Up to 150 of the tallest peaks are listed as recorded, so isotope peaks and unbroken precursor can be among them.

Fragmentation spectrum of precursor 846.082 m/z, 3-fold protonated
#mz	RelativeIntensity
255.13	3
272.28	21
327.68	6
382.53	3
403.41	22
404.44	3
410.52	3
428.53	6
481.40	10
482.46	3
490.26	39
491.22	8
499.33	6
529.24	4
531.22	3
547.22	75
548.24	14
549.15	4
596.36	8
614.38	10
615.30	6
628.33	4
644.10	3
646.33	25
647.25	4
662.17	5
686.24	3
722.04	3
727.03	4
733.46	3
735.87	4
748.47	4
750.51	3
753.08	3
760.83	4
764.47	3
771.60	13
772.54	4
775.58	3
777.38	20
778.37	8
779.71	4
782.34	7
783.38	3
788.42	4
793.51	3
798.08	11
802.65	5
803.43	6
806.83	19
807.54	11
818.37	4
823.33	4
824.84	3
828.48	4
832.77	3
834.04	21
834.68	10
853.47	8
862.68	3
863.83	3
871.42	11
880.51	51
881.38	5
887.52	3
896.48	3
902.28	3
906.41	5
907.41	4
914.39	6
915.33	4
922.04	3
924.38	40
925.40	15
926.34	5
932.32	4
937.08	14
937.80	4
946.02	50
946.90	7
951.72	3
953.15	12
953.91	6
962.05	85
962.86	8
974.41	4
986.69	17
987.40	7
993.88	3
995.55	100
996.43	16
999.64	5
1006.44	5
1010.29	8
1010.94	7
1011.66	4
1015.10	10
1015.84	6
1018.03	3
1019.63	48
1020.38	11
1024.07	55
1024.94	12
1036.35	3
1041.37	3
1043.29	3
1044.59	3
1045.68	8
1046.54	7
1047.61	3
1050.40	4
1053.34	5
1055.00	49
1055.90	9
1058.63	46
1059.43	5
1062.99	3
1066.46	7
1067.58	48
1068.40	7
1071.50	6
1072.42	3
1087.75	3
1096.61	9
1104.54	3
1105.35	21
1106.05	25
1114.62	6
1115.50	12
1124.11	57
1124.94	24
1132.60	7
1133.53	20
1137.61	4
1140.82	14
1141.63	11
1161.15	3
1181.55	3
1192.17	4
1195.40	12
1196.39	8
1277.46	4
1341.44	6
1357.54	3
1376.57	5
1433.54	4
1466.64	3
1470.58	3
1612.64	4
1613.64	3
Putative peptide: GVVATADPAAAFNGVEAAFMVGSMPR, firm
Mods: none | Backbone bonds with an ion: 17 of 25 | Measured neutral mass: 2535.224 Da | Order taken from the database: G1-A4, P8-A9, A11-F12, N13-V15, P25-R26
Peak labels: 272.28 y2+, 403.41 y3+, 404.44 y3+ 13C, 481.40 b6-H2O+, 482.46 b6-H2O+ 13C, 490.26 y4+, 491.22 y4+ 13C, 499.33 b6+, 547.22 y5+, 548.24 y5+ 13C, 596.36 b7-H2O+, 614.38 b7+, 646.33 y6+, 647.25 y6+ 13C, 771.60 b17++, 777.38 y7+, 778.37 y7+ 13C, 782.34 b9+, 783.38 b9+ 13C, 798.08 b18-H2O++ or y15-H2O++, 806.83 y15++ or b18++, 853.47 b10+, 871.42 b19-H2O++, 880.51 b19++, 924.38 y8+, 925.40 y8+ 13C, 937.08 b20-H2O++, 946.02 b20++, 953.15 y19-H2O++, 962.05 y19++, 986.69 b21-H2O++, 995.55 y9+ or b21++, 1015.10 b22-H2O++, 1019.63 y20++, 1024.07 b22++, 1055.00 y21++, 1058.63 b23-H2O++, 1066.46 y10+, 1067.58 b23++, 1071.50 b12+, 1072.42 b12+ 13C, 1096.61 y22-H2O++, 1105.35 y22++, 1124.11 b24-H2O++, 1133.53 b24++, 1195.40 y11+, 1196.39 y11+ 13C

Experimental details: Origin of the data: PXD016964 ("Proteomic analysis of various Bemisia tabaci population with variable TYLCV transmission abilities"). The sample material stems from Bemisia tabaci. Whole-body proteomes of nine laboratory-reared whitefly populations from two cryptic species (MEAM1 and MED) differing in their ability to transmit Tomato yellow leaf curl virus were compared. The aim was to find insect and bacterial symbiont proteins associated with efficient virus transmission, with three biological and three technical replicates per population. Conditions of this sample: material: whole adult insects; medium: cotton seedlings. The protease used was trypsin. Spectra were acquired on LTQ Orbitrap Velos. Fragment masses are of low resolution, good to about 0.5 m/z.